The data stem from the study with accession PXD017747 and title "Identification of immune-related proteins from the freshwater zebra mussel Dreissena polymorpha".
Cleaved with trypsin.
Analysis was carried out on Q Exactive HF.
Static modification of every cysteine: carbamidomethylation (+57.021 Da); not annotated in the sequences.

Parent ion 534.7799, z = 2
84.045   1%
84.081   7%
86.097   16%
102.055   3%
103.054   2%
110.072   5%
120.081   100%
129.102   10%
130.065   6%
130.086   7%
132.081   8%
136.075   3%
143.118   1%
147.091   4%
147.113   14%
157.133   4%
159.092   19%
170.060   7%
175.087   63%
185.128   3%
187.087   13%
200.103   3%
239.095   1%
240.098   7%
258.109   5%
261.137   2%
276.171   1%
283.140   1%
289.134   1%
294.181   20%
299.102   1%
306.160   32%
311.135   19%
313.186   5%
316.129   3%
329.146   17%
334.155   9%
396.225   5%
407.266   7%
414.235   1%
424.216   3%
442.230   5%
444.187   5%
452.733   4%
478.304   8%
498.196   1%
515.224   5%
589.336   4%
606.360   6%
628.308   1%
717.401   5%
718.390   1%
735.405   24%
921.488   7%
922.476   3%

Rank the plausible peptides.
FWEQAIFK
Confidence: confident, 99%

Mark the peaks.
120.081 is F immonium, 306.160 is a2, 735.405 is y6, 294.181 is y2, 311.135 is internal EQA-18, 159.092 is W immonium, 329.146 is internal EQA, 86.097 is L/I immonium, 147.113 is y1, 129.102 is y1-18, 334.155 is b2, 478.304 is y4, 240.098 is internal EQ-18, 407.266 is y3, 130.086 is y1-17, 84.081 is K-17 immonium, 921.488 is y7, 606.360 is y5, 258.109 is internal EQ, 515.224 is internal WEQA, 442.230 is internal EQAI, 313.186 is internal QAI, 444.187 is internal WEQ, 452.733 is y7-17^2+, 157.133 is internal AI-28, 589.336 is y5-17, 200.103 is internal QA, 316.129 is internal WE, 185.128 is internal AI, 102.055 is E immonium, 276.171 is y2-18, 84.045 is E-18 immonium

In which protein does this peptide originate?
Actin-related protein 3 (DPMN_061012, A0A9D4C722), residues 92 to 99.

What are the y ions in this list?
y1, y2, y3, y4, y5, y6 and y7.

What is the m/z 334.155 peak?
The signal at m/z 334.155 corresponds to b2, namely the first 2 residues (FW), charge 1+.